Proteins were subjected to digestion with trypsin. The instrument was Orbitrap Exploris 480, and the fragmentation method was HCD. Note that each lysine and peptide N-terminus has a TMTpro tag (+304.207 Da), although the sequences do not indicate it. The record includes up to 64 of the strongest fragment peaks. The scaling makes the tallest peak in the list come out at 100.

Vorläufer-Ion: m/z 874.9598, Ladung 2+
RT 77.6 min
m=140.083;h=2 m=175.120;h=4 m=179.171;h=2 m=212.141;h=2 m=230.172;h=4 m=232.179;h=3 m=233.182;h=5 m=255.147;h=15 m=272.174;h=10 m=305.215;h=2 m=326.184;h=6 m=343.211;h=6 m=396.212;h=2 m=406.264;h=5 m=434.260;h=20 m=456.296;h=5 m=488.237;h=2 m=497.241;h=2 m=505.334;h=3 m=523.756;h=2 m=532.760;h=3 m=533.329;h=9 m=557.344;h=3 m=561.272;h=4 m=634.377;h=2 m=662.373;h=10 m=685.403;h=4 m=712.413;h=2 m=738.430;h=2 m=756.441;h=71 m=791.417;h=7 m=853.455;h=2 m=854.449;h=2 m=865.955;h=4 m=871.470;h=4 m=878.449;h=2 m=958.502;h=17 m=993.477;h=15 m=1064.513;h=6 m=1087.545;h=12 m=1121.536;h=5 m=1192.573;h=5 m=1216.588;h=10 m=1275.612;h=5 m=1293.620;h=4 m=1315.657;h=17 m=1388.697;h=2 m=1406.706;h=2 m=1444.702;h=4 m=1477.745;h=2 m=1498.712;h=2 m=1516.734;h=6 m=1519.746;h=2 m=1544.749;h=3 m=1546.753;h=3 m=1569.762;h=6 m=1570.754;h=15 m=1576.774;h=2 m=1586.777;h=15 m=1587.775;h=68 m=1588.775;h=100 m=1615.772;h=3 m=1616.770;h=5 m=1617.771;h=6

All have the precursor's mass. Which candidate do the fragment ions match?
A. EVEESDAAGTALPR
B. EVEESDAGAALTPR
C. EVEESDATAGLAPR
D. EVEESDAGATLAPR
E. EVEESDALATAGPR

D
Tally of matched b and y ions: 21 for A, 20 for B, 21 for C, 24 for D and 17 for E.

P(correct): 0.99
Marked peaks: y1 at 175.120, y2-NH3 at 255.147, y2 at 272.174, cleaved tag at 305.215, y3-NH3 at 326.184, y3 at 343.211, a1 at 406.264, b1 at 434.260, y4 at 456.296, a2 at 505.334, b2 at 533.329, y5 at 557.344, a3 at 634.377, b3 at 662.373, y7 at 685.403, y8-H2O at 738.430, y8 at 756.441, b4 at 791.417, y9-H2O at 853.455, y9-NH3 at 854.449, precursor-H2O(2+) at 865.955, y9 at 871.470, b5 at 878.449, y10 at 958.502, b6 at 993.477, b7 at 1064.513, y11 at 1087.545, b8 at 1121.536, b9 at 1192.573, y12 at 1216.588, b10-H2O at 1275.612, b10 at 1293.620, y13 at 1315.657, b11-H2O at 1388.697, b11 at 1406.706, b12 at 1477.745